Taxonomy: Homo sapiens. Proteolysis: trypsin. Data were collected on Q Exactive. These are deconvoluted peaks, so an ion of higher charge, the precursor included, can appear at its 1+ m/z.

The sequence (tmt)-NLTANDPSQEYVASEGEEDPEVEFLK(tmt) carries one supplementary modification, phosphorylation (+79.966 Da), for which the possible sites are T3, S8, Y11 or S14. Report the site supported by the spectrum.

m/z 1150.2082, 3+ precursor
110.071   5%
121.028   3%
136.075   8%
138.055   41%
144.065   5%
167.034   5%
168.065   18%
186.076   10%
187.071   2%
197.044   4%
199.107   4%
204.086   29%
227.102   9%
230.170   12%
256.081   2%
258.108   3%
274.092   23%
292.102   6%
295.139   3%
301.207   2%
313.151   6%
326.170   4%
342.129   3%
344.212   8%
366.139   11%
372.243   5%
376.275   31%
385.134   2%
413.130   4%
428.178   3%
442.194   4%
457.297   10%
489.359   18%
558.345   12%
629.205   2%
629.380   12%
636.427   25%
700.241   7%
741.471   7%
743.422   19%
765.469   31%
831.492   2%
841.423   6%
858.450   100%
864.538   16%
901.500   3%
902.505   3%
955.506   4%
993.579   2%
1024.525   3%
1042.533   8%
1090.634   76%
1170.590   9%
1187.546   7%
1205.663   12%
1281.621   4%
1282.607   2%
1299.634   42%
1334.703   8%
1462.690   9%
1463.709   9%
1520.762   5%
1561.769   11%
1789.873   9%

site: S14 | peptide: (tmt)-NLTANDPSQEYVAS(ph)EGEEDPEVEFLK(tmt). The observation of b11 at 1462.690 and b12 at 1561.769 is consistent with S14 and inconsistent with Y11. Ion evidence (b10 at 1299.634, b11 at 1462.690 and b12 at 1561.769) fits S14, not S8. b5 at 743.422, b6 at 858.450 and b10 at 1299.634 will fit S14 but will not fit T3.

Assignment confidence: 0.99
Peak annotations: {"y1 +K(tmt)": 376.275, "y2 +L": 489.359, "y3 +F": 636.427, "y4 +E": 765.469, "y5 +V": 864.538, "y6 +E": 993.579, "y7 +P": 1090.634, "y8 +D": 1205.663, "y9 +E": 1334.703, "y11 +GE": 1520.762, "b1 +(tmt)-N": 344.212, "b2 +L": 457.297, "b3 +T": 558.345, "b4 +A": 629.380, "b5 +N": 743.422, "b6 +D": 858.450, "b7 +P": 955.506, "b8 +S": 1042.533, "b9 +Q": 1170.590, "b10 +E": 1299.634, "b11 +Y": 1462.690, "b12 +V": 1561.769, "y14-H3PO4": 1789.873, "b6-NH3": 841.423, "b8-H2O": 1024.525, "b10-H2O": 1281.621, "b10-NH3": 1282.607, "internal EG": 187.071, "internal PE-CO": 199.107, "internal PE": 227.102, "internal QE": 258.108, "internal PSQ-H2O": 295.139, "internal PSQ": 313.151, "internal PEV": 326.170, "internal EDP": 342.129, "internal DPSQ": 428.178, "internal PSQE": 442.194, "immonium Y": 136.075, "tag ion": 230.170}